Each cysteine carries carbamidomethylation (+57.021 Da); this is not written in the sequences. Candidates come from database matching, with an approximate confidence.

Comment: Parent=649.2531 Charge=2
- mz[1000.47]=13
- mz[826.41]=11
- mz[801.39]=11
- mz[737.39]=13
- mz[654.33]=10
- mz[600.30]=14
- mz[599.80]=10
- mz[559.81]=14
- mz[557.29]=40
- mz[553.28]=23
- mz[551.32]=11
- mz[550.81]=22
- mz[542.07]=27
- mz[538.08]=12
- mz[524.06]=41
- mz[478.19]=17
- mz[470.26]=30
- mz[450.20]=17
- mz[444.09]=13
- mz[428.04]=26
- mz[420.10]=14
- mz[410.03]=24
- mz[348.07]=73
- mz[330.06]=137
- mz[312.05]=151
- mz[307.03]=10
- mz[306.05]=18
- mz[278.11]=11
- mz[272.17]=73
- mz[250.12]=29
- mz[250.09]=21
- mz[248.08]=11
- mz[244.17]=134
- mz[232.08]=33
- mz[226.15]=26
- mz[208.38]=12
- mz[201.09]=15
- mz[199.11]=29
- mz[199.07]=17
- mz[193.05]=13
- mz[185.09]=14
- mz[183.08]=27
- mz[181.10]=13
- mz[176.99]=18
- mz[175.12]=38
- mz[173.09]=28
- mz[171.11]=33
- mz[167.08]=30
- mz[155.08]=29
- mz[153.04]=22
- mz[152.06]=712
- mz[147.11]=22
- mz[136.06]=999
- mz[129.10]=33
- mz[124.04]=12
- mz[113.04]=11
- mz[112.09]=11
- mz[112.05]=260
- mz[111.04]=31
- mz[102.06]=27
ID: EAES[+79.9663]PM[+15.9949]SPEPK 0.90
Formula: C50H81N12O24PS
Mass error: -2.2 ppm
Protein match: Protein transport protein sec31 (sec31, Q873A1)
Observed mass: 1296.492 Da
Identified fragments: {"y2": 244.17, "y5": 557.29, "y1-H2O": 129.10, "y4": 470.26, "a2": 173.09, "a1": 102.06, "b2-H2O": 183.08, "y2-H2O": 226.15, "y1": 147.11, "b2": 201.09, "y7-CH4SO": 737.39}

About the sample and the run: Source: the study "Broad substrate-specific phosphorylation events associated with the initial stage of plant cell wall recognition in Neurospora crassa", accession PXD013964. Material from Neurospora crassa was analysed. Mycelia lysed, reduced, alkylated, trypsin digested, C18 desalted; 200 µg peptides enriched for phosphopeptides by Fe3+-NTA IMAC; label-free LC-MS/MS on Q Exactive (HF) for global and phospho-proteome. Digestion was done with trypsin.